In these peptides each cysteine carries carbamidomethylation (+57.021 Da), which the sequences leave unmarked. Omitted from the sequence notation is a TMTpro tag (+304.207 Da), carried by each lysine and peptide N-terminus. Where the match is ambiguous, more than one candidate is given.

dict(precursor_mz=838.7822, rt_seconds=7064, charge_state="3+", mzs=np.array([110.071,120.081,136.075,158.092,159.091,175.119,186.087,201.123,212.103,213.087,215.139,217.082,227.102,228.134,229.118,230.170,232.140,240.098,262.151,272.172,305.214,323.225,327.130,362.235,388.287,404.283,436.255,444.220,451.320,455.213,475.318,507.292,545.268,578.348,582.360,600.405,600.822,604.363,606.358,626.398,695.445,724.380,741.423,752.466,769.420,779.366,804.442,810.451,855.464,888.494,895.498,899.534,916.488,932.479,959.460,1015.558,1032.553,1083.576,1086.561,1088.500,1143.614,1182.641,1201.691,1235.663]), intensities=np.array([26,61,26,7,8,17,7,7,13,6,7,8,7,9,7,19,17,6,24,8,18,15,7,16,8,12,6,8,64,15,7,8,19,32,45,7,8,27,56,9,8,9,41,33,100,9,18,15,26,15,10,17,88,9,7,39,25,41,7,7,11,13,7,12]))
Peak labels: b4 769.420; b5 916.488; y1 451.320; Imm-F 120.081; b3 606.358; y2 582.360; a4 741.423; b6 1015.558; y4 752.466; Imm-Y 136.075; whole tag 305.214; y5 899.534; b1 362.235; a5 888.494; b7 1143.614; int(VQ) 228.134; int(DT) 217.082; y3 695.445; int(QG-CO) 158.092; int(QG) 186.087
Match: GPFYFVQGADTQFGLMK (confidence 99%)
Error: -1.0 ppm; Share of listed intensity explained: 54%; From protein: Serine/threonine-protein phosphatase CPPED1 (Cpped1, Q8BFS6); Residues whose order the peaks leave open: P2-F3, G8-Q12

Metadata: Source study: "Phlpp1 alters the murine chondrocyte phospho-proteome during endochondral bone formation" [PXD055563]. Sample from Mus musculus. Experimental condition: material: chondrocytes; extract: total protein (unenriched); fraction: 07. The sample was digested using trypsin. Data were collected on Orbitrap Fusion Lumos.